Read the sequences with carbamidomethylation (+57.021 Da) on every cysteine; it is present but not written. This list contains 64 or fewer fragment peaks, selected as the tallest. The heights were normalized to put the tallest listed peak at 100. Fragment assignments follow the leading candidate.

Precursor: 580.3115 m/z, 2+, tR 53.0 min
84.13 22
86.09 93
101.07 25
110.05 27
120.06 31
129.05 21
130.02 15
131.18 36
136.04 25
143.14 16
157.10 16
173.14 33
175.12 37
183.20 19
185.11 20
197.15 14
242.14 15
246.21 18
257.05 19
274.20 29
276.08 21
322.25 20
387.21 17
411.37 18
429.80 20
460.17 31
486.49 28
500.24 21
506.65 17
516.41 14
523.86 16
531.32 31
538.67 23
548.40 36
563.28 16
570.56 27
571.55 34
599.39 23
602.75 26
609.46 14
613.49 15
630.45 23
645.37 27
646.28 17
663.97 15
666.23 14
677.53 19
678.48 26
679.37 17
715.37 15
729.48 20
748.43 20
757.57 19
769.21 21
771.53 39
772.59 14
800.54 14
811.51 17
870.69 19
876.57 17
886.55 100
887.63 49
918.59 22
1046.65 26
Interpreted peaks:
886.55: y8
887.63: y8 13C
771.53: y7
175.12: y1
571.55: prec-H2O²⁺
274.20: b2 or y2
486.49: y4
1046.65: y9
599.39: y5
246.21: a2
387.21: y3
523.86: y9²⁺
157.10: y1-H2O
772.59: y7 13C
Candidate: LCDGDIVIVR [0.99]
Mods: only the fixed ones | Formula: C49H86N14O16S | Monoisotopic mass: 1158.6067 Da | Precursor error: +1.5 ppm | Share of listed intensity explained: 28% | Cleavages seen: 7 of 9 | Taxon: Toxoplasma gondii | Observed mass: 1158.608 Da | Order taken from the database: G4-D5, I8-V9

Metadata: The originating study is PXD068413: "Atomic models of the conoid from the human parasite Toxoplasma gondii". Species: Toxoplasma gondii. Protease: trypsin. Instrument for these spectra: Orbitrap Eclipse. Low-resolution MS/MS; allow 0.5 m/z on fragment masses.